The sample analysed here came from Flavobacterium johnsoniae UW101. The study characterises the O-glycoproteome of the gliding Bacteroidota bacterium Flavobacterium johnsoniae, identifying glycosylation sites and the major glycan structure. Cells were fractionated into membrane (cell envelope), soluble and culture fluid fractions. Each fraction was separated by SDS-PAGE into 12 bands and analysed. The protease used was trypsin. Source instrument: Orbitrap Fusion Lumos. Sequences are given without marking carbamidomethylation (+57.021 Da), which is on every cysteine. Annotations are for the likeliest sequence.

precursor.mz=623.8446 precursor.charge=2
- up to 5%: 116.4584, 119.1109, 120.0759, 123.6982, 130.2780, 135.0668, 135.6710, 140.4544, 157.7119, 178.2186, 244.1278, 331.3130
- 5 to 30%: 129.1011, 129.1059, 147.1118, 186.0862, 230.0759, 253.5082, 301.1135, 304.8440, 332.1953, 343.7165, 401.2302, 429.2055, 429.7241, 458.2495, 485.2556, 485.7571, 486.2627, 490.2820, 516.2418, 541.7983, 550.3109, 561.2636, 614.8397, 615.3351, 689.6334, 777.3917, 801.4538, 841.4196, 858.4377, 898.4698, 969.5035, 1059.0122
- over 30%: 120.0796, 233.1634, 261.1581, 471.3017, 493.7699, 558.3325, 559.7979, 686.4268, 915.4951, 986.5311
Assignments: y1 +K at 147.11 | y4 +PAR at 471.30 | y5 +S at 558.33 | y6 +K at 686.43 | y6^2 at 343.72 | y7 +D at 801.45 | y7^2 at 401.23 | y8 +N at 915.50 | y8^2 at 458.25 | y9 +A at 986.53 | y9^2 at 493.77 | y10^2 +L at 550.31 | b2 +FL at 261.16 | b3 +A at 332.20 | b5 +ND at 561.26 | y1-H2O at 129.10 | y8-NH3 at 898.47 | y9-NH3 at 969.50 | y9-NH3^2 at 485.26 | a2 at 233.16 | precursor-H2O^2 at 614.84 | precursor-NH3^2 at 615.34 | int(AN) at 186.09 | int(ND) at 230.08 | int(DK) at 244.13 | int(AND) at 301.11 | int(ANDK) at 429.21 | imm F at 120.08 | y9-NH3^2 isotope at 485.76
Possible peptides: {"FLANDKSPARK": "99%"}
Modifications: none | Mass error: -6.7 ppm | Explained intensity: 81% | From protein: Isocitrate dehydrogenase [NADP] (Fjoh_2181, A5FHV4) | Protein positions: 639-649 | Species: Flavobacterium johnsoniae | Residues whose order the peaks leave open: P8-R10